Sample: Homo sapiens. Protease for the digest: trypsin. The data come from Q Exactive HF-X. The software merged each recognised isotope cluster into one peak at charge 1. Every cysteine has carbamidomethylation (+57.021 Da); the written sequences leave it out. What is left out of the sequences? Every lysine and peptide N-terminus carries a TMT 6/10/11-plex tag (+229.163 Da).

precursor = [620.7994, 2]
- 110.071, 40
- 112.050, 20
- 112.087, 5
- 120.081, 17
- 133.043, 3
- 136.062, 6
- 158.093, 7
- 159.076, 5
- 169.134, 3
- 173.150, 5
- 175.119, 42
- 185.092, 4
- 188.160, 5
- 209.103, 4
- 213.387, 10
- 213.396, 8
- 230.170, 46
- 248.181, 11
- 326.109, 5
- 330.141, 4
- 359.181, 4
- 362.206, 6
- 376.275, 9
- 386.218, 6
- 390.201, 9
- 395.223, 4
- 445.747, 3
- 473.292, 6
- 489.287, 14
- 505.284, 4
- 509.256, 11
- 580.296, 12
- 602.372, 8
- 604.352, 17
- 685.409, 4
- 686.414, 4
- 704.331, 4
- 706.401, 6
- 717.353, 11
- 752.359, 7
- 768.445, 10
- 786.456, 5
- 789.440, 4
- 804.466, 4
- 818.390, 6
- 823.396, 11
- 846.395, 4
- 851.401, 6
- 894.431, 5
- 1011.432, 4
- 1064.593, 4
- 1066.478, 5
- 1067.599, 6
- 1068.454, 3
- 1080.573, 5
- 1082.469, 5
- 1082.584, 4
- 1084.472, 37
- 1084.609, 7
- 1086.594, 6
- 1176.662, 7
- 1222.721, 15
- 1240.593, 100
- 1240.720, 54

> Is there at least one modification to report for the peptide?
Affirmative: deamidation on N9.

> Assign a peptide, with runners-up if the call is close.
CFGTGAAGN(deam)R 99%

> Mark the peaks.
112.09 Imm-R-NH3 | 120.08 Imm-F | 133.04 Imm-C(cam) | 158.09 y1-NH3 | 175.12 y1 | 230.17 intact tag | 330.14 y3-NH3 | 362.21 a1 | 390.20 b1 | 704.33 y8 | 752.36 b5 | 823.40 b6 | 851.40 y9 | 894.43 b7 | 1066.48 b9 | 1240.59 precursor

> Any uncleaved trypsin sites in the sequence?
No missed sites.